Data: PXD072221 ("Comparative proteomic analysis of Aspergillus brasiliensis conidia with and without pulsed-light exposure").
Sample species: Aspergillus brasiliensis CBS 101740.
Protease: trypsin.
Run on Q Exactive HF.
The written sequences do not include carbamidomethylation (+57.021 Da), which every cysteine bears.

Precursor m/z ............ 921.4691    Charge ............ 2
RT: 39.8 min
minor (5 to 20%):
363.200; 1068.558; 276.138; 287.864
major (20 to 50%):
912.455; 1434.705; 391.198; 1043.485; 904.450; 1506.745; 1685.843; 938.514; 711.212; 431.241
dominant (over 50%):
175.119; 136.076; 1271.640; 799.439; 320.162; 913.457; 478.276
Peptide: GVYAYGFERPSAIQQR (90%)
Molecular formula: C83H124N24O24 | Theoretical neutral mass: 1840.9220 Da | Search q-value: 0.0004 | From protein: RNA helicase (ASPBRDRAFT_378472, A0A1L9UVV3) | Location: 39-54 | Organism: Aspergillus brasiliensis | Stretches of unproven order: G1-V2, Y5-E8, P10-I13
Labelled peaks: 136.08 = imm Y, 175.12 = y_1, 320.16 = b_3, 391.20 = b_4, 431.24 = y_3, 478.28 = y_8++, 799.44 = y_7, 912.46 = p-H2O++, 938.51 = y_8-NH3, 1043.49 = b_9, 1271.64 = y_11-NH3, 1434.71 = y_12-NH3, 1685.84 = y_14